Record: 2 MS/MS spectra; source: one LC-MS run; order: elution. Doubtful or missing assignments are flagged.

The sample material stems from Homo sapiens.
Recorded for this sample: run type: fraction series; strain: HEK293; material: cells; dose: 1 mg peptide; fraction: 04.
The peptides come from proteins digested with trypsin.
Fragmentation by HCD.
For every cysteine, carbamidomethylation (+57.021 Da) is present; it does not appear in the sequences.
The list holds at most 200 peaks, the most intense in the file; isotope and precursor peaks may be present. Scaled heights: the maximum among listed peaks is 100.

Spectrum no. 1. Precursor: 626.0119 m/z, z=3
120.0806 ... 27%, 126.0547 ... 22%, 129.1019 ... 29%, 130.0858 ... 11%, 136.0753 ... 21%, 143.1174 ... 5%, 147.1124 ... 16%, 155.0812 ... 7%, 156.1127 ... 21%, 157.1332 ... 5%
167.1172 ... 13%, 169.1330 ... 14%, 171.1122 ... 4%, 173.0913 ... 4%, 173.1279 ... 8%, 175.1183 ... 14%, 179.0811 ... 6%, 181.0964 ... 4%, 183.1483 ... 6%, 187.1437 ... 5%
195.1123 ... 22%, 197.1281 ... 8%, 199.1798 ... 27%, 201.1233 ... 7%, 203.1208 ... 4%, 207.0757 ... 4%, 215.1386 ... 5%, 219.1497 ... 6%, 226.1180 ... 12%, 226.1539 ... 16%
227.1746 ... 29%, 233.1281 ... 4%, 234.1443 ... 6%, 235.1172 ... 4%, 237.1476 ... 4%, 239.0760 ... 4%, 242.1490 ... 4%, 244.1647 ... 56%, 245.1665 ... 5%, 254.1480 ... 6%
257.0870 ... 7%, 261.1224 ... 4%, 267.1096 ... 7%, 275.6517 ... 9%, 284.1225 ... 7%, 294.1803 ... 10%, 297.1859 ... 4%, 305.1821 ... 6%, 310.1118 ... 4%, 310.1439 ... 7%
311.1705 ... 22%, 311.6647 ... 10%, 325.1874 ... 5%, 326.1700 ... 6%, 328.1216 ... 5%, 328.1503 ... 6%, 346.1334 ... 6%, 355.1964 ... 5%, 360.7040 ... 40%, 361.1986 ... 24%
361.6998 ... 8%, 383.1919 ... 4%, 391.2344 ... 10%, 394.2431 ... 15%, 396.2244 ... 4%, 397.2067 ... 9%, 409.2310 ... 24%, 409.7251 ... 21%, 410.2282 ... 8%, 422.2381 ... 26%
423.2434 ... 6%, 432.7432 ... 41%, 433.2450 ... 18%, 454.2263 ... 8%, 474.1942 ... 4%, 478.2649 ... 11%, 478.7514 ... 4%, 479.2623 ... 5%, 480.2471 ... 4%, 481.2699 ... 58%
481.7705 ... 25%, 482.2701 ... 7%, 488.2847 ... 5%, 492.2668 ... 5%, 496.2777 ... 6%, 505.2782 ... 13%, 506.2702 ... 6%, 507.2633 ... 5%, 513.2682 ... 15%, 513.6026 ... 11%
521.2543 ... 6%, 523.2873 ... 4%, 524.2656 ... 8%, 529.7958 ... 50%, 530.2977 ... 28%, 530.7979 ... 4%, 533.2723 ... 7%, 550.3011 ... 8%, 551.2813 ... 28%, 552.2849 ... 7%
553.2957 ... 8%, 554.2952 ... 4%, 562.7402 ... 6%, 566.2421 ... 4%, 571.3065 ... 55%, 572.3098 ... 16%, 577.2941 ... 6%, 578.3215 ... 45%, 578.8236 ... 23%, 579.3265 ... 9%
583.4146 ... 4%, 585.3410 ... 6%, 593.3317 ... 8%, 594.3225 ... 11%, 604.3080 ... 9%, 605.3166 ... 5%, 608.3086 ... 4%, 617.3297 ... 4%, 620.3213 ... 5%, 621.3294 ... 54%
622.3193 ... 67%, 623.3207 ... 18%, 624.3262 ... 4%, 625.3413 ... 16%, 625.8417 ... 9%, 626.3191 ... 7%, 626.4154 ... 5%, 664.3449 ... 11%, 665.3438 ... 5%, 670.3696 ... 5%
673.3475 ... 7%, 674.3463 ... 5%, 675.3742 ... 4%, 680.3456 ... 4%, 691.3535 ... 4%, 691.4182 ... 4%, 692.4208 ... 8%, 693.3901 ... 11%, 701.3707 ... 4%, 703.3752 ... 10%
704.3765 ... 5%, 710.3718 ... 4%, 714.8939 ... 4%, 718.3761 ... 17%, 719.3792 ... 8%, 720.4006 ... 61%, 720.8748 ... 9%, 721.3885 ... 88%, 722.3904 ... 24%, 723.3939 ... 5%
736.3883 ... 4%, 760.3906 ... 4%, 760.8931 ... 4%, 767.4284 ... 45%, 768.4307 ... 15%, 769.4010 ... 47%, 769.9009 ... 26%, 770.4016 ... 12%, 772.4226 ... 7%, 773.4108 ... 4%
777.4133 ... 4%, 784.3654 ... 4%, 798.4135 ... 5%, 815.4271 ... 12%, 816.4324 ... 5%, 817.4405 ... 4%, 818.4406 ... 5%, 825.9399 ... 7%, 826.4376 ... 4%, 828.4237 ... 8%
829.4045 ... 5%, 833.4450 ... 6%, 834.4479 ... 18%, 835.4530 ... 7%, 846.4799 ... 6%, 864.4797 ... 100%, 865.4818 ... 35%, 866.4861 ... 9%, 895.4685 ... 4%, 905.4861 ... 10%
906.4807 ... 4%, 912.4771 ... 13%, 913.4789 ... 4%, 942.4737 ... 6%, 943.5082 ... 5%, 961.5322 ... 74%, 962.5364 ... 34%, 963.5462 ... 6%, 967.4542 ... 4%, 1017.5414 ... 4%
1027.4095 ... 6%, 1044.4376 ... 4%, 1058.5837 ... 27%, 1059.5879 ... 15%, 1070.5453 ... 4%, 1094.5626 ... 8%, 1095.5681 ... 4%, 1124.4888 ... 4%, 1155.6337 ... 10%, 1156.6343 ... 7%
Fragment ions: y1 at 147.1124 | y2 at 244.1647 | y5 at 571.3065 | y6 at 670.3696 | y7 at 767.4284 | y8 at 864.4797 | y8(2+) at 432.7432 | y9 at 961.5322 | y9(2+) at 481.2699 | y10 at 1058.5837 | y10(2+) at 529.7958 | y11 at 1155.6337 | y11(2+) at 578.3215 | y18(3+) at 593.3317 | b3 at 226.1180 | b5 at 422.2381 | b6 at 550.3011 | b7 at 621.3294 | b8 at 720.4006 | y1-H2O at 129.1019 | y1-NH3 at 130.0858 | y2-H2O at 226.1539 | y3-H2O at 355.1964 | y5-H2O at 553.2957 | b6-NH3 at 533.2723 | b7-NH3 at 604.3080 | b8-NH3 at 703.3752 | a5 at 394.2431 | internal AV-CO at 143.1174 | internal GP at 155.0812 | internal PP-CO at 167.1172 | internal PV-CO at 169.1330 | internal AV at 171.1122 | internal PP at 195.1123 | internal PV at 197.1281 | internal GPV at 254.1480 | internal VPP at 294.1803 | internal PVQ at 325.1874 | internal PTE at 328.1503 | internal VPPP at 391.2344 | internal PVQA at 396.2244 | internal PPPPV at 488.2847 | internal PVPTE at 524.2656 | internal PPPPPV at 585.3410 | y2 iso1 at 245.1665 | b5 iso1 at 423.2434 | y8(2+) iso1 at 433.2450 | y9(2+) iso1 at 481.7705 | y9(2+) iso2 at 482.2701 | y10(2+) iso1 at 530.2977 | y10(2+) iso2 at 530.7979 | y5-H2O iso1 at 554.2952 | y5 iso1 at 572.3098 | y11(2+) iso1 at 578.8236 | y11(2+) iso2 at 579.3265 | b7-NH3 iso1 at 605.3166 | b8-NH3 iso1 at 704.3765 | y7 iso1 at 768.4307 | y8 iso1 at 865.4818 | y8 iso2 at 866.4861 | y9 iso1 at 962.5364 | y9 iso2 at 963.5462 | y10 iso1 at 1059.5879 | y11 iso1 at 1156.6343
Top hit: PAGPVQAVPPPPPVPTEPK as its M+1 isotope
Certainty: weak
Could also be: PAGPVQ(+0.98)AVPPPPPVPTEPK - very weak
The 1 Da shift has two readings: isotope or deamidation.
Source protein: Splicing factor 3A subunit 1 (SF3A1, Q15459)

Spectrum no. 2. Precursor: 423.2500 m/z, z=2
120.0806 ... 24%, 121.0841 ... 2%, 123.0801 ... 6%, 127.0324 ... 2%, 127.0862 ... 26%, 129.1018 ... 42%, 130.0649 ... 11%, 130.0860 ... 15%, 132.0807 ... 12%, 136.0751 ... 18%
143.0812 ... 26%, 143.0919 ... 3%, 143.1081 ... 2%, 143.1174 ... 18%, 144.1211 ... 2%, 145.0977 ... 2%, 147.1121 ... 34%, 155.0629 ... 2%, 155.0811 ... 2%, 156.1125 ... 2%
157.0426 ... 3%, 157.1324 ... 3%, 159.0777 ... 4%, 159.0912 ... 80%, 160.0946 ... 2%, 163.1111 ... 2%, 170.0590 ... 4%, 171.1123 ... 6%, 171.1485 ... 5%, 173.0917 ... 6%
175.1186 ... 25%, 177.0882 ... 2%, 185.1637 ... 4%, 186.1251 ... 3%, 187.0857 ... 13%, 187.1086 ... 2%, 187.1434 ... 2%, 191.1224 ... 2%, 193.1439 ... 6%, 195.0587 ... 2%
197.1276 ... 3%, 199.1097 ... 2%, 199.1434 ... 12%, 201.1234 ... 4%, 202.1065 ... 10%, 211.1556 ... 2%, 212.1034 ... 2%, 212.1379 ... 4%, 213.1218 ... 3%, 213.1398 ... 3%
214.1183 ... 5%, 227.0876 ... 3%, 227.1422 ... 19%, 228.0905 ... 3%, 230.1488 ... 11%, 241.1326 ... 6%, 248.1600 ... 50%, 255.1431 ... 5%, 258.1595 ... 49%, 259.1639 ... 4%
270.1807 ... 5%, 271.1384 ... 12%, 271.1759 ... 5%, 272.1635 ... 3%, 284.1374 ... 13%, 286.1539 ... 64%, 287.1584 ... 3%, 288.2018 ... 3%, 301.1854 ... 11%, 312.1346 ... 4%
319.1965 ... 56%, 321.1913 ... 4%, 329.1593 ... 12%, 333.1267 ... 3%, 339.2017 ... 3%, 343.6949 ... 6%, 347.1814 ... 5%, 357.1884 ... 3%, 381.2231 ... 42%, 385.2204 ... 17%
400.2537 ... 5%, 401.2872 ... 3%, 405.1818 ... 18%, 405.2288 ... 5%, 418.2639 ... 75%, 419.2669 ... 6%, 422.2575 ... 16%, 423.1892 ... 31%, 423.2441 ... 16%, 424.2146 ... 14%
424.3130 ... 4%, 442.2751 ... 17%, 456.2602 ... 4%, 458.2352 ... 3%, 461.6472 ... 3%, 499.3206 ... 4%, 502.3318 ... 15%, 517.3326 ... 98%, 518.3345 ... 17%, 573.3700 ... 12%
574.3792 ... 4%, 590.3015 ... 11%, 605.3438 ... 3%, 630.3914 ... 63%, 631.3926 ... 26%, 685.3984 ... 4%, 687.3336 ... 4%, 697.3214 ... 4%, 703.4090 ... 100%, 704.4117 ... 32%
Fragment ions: y1 at 147.1121 | y2 at 248.1600 | y3 at 319.1965 | y4 at 418.2639 | y5 at 517.3326 | y6 at 703.4090 | b1 at 143.0812 | b2 at 329.1593 | y1-H2O at 129.1018 | y1-NH3 at 130.0860 | y2-H2O at 230.1488 | y3-H2O at 301.1854 | y4-H2O at 400.2537 | y4-NH3(2+) at 201.1234 | y5-H2O at 499.3206 | y6-H2O at 685.3984 | y6-NH3(2+) at 343.6949 | prec(2+) at 423.2441 | internal VA-CO at 143.1174 | internal AT-CO at 145.0977 | internal AT-H2O at 155.0811 | internal VA at 171.1123 | internal VV-CO at 171.1485 | internal AT at 173.0917 | internal VV at 199.1434 | internal WV-CO at 258.1595 | internal VVA at 270.1807 | internal WV at 286.1539 | internal WVV at 385.2204 | internal WVVA at 456.2602 | immonium W at 159.0912 | internal VA-CO iso1 at 144.1211 | immonium W iso1 at 160.0946 | internal WV-CO iso1 at 259.1639 | internal WV iso1 at 287.1584 | y4 iso1 at 419.2669 | y5 iso1 at 518.3345 | y6 iso1 at 704.4117
Top hit: (+43.01)-VWVVATK
Certainty: strong
Mods: carbamylation on the N-terminus
Mass error: +5.6 ppm
Source protein: Platelet-activating factor acetylhydrolase IB subunit beta (PAFAH1B1, P43034)